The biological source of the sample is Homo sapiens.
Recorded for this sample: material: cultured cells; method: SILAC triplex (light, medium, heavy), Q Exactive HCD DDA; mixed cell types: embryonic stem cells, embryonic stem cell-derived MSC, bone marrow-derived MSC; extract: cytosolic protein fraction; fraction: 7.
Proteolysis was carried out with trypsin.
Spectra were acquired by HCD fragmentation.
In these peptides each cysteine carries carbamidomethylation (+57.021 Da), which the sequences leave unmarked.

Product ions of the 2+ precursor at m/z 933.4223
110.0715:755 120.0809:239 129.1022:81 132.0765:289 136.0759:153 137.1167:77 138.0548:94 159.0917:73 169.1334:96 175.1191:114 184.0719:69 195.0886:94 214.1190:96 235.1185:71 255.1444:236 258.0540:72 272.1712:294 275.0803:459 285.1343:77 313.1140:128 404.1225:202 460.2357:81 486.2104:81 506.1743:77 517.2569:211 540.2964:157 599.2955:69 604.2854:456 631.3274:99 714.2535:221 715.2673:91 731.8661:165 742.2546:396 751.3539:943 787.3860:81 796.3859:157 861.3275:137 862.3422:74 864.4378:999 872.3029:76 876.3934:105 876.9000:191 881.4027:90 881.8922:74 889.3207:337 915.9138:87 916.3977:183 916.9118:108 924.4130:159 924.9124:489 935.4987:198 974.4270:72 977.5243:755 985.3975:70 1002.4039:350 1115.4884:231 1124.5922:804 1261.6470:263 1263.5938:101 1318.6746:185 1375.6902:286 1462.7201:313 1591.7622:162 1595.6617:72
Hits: {"NCESGGHFIIFSGGMPR": "very strong, 99%"}
Modified residues: only the fixed ones | Molecular formula: C80H120N24O24S2 | Precursor error: -2.6 ppm | Bonds covered: 15 of 16 | Taxon: Homo sapiens | Neutral mass: 1864.830 Da | Stretches of unproven order: G14-M15
Fragment assignments: 110.0715 [imm H] | 120.0809 [imm F] | 175.1191 [y1] | 195.0886 [internal-GH] | 255.1444 [y2-NH3] | 258.0540 [b2-NH3] | 272.1712 [y2] | 275.0803 [b2] | 285.1343 [internal-HF] | 404.1225 [b3] | 460.2357 [y4] | 517.2569 [y5] | 604.2854 [y6] | 631.3274 [y11^2+] | 731.8661 [y14^2+] | 742.2546 [b7] | 751.3539 [y7] | 787.3860 [y15-H2O^2+] | 796.3859 [y15^2+] | 861.3275 [a8] | 864.4378 [y8] | 872.3029 [b8-NH3] | 876.3934 [y16^2+] | 876.9000 [y16^2+ 13C] | 889.3207 [b8] | 924.4130 [prec-H2O^2+] | 924.9124 [prec-NH3^2+] | 977.5243 [y9] | 1002.4039 [b9] | 1115.4884 [b10] | 1124.5922 [y10] | 1261.6470 [y11] | 1318.6746 [y12] | 1375.6902 [y13] | 1462.7201 [y14] | 1591.7622 [y15]